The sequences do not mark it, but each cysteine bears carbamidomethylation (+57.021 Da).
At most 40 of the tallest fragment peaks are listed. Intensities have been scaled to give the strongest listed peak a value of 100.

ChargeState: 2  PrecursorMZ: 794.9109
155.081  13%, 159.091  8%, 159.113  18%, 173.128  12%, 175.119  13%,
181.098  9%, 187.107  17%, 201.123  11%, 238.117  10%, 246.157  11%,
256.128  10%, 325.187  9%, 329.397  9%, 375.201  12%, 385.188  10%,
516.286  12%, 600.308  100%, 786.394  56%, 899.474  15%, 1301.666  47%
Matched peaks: {"175.119": "y1", "246.157": "y2", "375.201": "y3", "600.308": "y6", "786.394": "y7", "899.474": "y8", "1301.666": "y12", "187.107": "b2", "385.188": "y7-NH3++", "159.113": "a2", "155.081": "internal-PG", "173.128": "internal-VT-CO", "201.123": "internal-VT", "238.117": "internal-TPG-H2O", "256.128": "internal-TPG", "516.286": "internal-PGTFI", "159.091": "immonium W"}
Proposed sequence: SVTPGTFIWPGAEAR
Confidence in the match: near certain
Other possibilities: none in contention
Modifications: none; Chemical formula: C73H109N19O21; Theoretical neutral mass: 1587.8045 Da; Precursor mass error: +1.7 ppm; Cleavages seen: 8 of 14; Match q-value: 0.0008; Stretches of unproven order: S1-V2, P4-F7, P10-A12

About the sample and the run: Hand-picked colonies rinsed in filtered seawater, collected on 0.2 µm filters and flash frozen; SDS protein extraction, tube-gel trypsin digestion; 4 h C18 nanoLC gradient on a Q Exactive HF, MS1 m/z 380-1280, data-dependent acquisition. Recorded for this sample: organism: Trichodesmium; material: colonies of mixed morphology; setting: open ocean surface, subtropical Atlantic; extract: SDS protein extract, tryptic digest. Proteolysis: trypsin. Mass spectrometer used: Q Exactive HF.